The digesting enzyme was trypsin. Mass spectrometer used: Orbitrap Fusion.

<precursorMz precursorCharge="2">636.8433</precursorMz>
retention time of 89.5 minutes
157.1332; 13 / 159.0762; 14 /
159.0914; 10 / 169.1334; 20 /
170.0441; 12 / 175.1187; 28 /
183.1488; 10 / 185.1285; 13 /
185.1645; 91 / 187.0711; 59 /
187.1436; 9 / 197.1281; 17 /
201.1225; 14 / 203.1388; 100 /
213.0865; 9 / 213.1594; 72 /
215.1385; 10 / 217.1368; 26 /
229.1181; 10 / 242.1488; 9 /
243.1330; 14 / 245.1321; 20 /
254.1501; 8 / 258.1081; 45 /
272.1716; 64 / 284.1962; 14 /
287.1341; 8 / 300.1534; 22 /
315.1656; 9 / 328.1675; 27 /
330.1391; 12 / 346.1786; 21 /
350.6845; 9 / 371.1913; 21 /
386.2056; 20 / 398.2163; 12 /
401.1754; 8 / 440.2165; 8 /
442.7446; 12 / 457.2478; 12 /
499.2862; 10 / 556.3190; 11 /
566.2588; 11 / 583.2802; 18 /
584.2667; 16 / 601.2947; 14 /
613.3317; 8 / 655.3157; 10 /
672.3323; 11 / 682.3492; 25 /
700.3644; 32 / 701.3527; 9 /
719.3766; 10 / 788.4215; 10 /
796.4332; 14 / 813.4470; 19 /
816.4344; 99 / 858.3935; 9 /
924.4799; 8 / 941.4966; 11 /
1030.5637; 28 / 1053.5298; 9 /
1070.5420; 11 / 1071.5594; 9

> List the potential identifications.
IVASGANSLAGELA
How sure: very strong

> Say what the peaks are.
185.1285 [y2-H2O], 185.1645 [a2], 203.1388 [y2], 213.1594 [b2], 242.1488 [int(LAG)], 258.1081 [int(AGE)], 284.1962 [b3], 287.1341 [int(ASGA)], 300.1534 [int(GEL)], 315.1656 [int(NSL)], 330.1391 [int(SGAN)], 371.1913 [y4-H2O], 386.2056 [int(ANSL)], 499.2862 [b6], 613.3317 [b7], 682.3492 [b8-H2O], 700.3644 [b8], 813.4470 [b9], 924.4799 [b11-NH3], 941.4966 [b11], 1053.5298 [b12-NH3], 1070.5420 [b12]

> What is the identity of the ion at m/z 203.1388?
mz=203.1388; ion=y2; description=the last 2 residues (LA), charge 1+

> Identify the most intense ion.
At m/z 203.1388: y2, corresponding to the last 2 residues (LA), charge 1+.